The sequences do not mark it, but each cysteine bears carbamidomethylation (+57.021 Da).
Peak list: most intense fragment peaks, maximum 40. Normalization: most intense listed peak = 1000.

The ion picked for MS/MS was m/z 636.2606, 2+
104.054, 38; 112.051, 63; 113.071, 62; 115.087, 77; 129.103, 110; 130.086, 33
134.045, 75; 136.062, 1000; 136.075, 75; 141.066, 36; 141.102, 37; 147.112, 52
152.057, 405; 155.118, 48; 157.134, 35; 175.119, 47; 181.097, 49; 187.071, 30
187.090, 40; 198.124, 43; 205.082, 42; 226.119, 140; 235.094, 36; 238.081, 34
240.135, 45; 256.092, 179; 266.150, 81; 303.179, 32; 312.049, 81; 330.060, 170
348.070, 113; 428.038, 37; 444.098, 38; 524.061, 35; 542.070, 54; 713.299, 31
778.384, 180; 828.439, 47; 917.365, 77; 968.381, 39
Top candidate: MMT[Phospho]PEQANAAK (confidence 0.60)
Interpreted peaks:
y1: 147.112
b3: 444.098
y1-H2O: 129.103
y1-NH3: 130.086
a2: 235.094
immonium M: 104.054

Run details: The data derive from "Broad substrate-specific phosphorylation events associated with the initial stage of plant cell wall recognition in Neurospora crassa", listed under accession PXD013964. Biological source: Neurospora crassa. Protease used: trypsin. MS used: Q Exactive.